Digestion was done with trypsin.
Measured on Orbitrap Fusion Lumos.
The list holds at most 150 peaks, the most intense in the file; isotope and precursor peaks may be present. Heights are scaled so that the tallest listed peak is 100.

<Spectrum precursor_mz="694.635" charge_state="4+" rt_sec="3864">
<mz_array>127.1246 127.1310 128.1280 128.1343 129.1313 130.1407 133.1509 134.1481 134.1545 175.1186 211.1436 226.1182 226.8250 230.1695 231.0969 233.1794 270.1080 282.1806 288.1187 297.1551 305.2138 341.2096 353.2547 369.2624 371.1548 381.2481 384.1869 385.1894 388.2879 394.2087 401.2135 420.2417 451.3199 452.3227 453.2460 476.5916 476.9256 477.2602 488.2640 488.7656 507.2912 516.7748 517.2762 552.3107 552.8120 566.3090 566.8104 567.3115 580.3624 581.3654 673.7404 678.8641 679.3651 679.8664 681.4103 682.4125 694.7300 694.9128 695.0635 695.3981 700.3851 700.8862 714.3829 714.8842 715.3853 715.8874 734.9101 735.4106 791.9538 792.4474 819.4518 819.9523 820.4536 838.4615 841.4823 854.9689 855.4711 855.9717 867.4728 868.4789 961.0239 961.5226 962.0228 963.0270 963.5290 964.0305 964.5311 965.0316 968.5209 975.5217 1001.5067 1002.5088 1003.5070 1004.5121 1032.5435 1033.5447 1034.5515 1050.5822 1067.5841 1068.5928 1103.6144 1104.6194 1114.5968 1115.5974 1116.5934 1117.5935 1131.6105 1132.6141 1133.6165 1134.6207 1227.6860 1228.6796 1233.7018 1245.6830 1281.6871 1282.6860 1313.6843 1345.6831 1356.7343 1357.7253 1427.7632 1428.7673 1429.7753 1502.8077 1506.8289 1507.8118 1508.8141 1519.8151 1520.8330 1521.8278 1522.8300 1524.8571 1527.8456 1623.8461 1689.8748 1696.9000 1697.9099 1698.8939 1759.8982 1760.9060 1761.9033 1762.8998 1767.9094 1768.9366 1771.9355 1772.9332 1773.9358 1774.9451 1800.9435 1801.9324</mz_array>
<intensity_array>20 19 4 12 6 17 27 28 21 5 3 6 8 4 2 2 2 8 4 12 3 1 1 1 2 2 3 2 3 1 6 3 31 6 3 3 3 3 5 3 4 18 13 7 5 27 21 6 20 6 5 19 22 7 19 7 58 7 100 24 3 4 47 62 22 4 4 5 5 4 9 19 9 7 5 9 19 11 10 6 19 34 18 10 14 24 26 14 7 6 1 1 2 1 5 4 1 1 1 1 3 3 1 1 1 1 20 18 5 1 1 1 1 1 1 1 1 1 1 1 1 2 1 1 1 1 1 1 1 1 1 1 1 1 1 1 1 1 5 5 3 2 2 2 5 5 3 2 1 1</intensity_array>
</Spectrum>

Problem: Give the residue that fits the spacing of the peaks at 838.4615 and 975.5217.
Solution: The match is histidine (H): gap 137.0602, residue mass 137.0589.

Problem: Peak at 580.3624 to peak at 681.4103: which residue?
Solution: It works out to 101.0479, which fits threonine (T) (residue mass 101.0477).

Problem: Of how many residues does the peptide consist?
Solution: The peptide is 20 residues long.

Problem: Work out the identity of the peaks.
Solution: y1 (451.3199), y2 (580.3624), y3 (681.4103), y3++ (341.2096), y5 (867.4728), y6 (968.5209), y7 (1067.5841), b4 (838.4615), b5 (975.5217), b5++ (488.2640), b6 (1032.5435), b6++ (516.7748), b7 (1131.6105), b7++ (566.3090), b9++ (678.8641), b10 (1427.7632), b10++ (714.3829), b12++ (819.4518), b13++ (854.9689), y9-H2O (1233.7018), y16-NH3++ (961.0239), a7 (1103.6144), internal PL (211.1436), internal PQ (226.1182), internal ET (231.0969), internal TGE-H2O (270.1080), internal APL (282.1806), internal TGE (288.1187), internal PQA (297.1551), internal PLAV (381.2481), internal PQAP (394.2087), internal PQAPL (507.2912), whole tag (305.2138), tag reporter (127.1246), tag reporter (127.1310), tag reporter (128.1280), tag reporter (128.1343), tag reporter (129.1313), tag reporter (130.1407), tag reporter (133.1509), tag reporter (134.1481), tag reporter (134.1545), y1 isotope (452.3227), b5++ isotope (488.7656), b6++ isotope (517.2762), b7++ isotope (566.8104), b7++ 2nd isotope (567.3115), y2 isotope (581.3654), b9++ isotope (679.3651), b9++ 2nd isotope (679.8664), y3 isotope (682.4125), b10++ isotope (714.8842), b10++ 2nd isotope (715.3853), b10++ 3rd isotope (715.8874), y5 isotope (868.4789), y16-NH3++ isotope (961.5226), y16-NH3++ 2nd isotope (962.0228), b6 isotope (1033.5447), b6 2nd isotope (1034.5515), y7 isotope (1068.5928), a7 isotope (1104.6194), b7 isotope (1132.6141), b7 2nd isotope (1133.6165), b7 3rd isotope (1134.6207)

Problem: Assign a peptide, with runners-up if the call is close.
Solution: (+304.21)-QIYEHGVPQAPLAVTGETEK(+304.21) (very strong)